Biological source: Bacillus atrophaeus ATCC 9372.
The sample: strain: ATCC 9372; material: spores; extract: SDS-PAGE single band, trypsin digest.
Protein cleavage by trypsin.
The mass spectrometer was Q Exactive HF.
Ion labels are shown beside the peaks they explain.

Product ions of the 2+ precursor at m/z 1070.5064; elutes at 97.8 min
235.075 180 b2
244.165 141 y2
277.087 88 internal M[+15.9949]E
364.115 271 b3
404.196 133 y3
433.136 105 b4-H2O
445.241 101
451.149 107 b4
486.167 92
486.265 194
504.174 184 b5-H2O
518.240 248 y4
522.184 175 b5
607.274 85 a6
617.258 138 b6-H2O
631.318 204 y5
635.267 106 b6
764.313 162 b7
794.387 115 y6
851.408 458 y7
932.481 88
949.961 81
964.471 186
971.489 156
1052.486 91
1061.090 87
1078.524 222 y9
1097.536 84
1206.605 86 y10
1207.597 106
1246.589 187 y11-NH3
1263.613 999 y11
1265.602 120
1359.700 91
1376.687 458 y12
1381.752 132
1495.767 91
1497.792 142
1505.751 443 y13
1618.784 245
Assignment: SM[+15.9949]ESAIEIGQNLGYINC[+57.0215]PK
Certainty: very strong, 99%
Mods: oxidation on M2 and carbamidomethylation on C17 | Formula: C90H146N24O32S2 | Intensity explained: 72% | Bonds covered: 15 of 18 | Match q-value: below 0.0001 | Protein match: Ribonuclease J (rnj, A0ABM5LVU7) | Protein positions: 258-276 | Organism: Bacillus atrophaeus | Neutral mass: 2138.998 Da